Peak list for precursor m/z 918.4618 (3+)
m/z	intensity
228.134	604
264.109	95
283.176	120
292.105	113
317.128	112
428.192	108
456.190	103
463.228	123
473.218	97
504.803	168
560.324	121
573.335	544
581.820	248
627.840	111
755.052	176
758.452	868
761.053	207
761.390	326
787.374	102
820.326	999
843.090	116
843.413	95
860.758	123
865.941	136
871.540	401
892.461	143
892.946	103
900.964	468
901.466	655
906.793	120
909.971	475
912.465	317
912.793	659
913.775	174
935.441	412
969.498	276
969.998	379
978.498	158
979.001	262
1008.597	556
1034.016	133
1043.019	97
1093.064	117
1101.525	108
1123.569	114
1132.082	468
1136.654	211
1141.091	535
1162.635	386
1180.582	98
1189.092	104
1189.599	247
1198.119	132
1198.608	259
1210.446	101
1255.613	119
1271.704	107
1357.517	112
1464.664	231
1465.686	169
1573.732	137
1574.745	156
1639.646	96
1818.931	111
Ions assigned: 758.452: y7, 912.793: parent-NH3 3+, 901.466: y17-NH3 2+, 228.134: b3, 1008.597: y9, 573.335: y5, 1141.091: y21 2+, 909.971: y17 2+, 1132.082: y21-H2O 2+, 900.964: y17-H2O 2+, 935.441: b9, 871.540: y8, 969.998: y18-NH3 2+, 912.465: parent-H2O 3+, 969.498: y18-H2O 2+, 979.001: y18 2+ iso1, 1189.599: y22-NH3 2+, 1464.664: b15, 1136.654: y10, 504.803: y9 2+, 978.498: y18 2+, 1034.016: y19-H2O 2+, 1198.119: y22 2+, 463.228: internal PVEH, 560.324: y10-NH3 2+, 283.176: internal GKP, 317.128: internal AMN, 1818.931: y17, 1271.704: y11-H2O, 1189.092: y22-H2O 2+, 456.190: b5-NH3, 473.218: b5, 1043.019: y19 2+
First choice: GVAMNPVEHPFGGGNH(ox)QHIGKPSTIR
Confidence in the match: very weak
Other contenders: GVAMNPVEHP(ox)FGGGNHQHIGKPSTIR (very weak)
Neutral mass: 2752.364 Da

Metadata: Sample from Homo sapiens. The sample: material: anti-Flag immunoprecipitate from whole-cell lysate; extract: Flag affinity pull-down, SDS-PAGE gel bands. The protease here was trypsin. The peptide ions were fragmented by HCD; the mass spectrometer was Q Exactive HF.